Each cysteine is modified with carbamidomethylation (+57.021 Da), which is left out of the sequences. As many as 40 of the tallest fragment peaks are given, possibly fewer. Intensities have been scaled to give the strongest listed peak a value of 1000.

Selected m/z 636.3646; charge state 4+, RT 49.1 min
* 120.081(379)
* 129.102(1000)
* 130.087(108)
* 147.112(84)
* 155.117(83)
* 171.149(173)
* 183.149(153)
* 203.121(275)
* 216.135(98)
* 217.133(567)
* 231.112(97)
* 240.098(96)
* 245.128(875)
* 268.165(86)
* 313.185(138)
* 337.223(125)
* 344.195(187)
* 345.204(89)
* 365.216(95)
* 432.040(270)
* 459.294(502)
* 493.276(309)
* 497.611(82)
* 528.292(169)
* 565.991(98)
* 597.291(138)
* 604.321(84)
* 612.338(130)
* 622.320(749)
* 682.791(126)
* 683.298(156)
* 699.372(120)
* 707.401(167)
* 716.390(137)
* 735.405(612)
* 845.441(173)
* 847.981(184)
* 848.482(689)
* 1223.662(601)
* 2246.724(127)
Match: PPGLQELIPFVKPAPIEQEPSKK [99%]
Mass error: +3.4 ppm; Explained intensity: 81%; Cleavages seen: 11 of 22; Protein: Serine--tRNA ligase, cytoplasmic (SARS1, P49591); Precursor neutral mass: 2541.429 Da; Residues the ladder does not order: P1-L4, P9-K12, P13-A14, P15-I16, Q18-E19, P20-K22
Ion assignments: y1-H2O 129.102 | int(PF) 245.128 | b6 622.320 | b8 848.482 | b7 735.405 | y11 1223.662 | int(PF-CO) 217.133 | y4 459.294 | F immonium 120.081 | b5 493.276 | int(PFV) 344.195 | y15²⁺ 847.981 | y7 845.441 | y9²⁺ 528.292 | int(PIEQE) 597.291 | int(PSK) 313.185 | y6 716.390 | y11²⁺ 612.338 | a4 337.223 | y6-NH3 699.372 | y1-NH3 130.087 | int(SK) 216.135 | b4 365.216 | int(PGL) 268.165 | b6-H2O 604.321 | y1 147.112

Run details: The origin of the sample is Homo sapiens. Fragmentation method: HCD.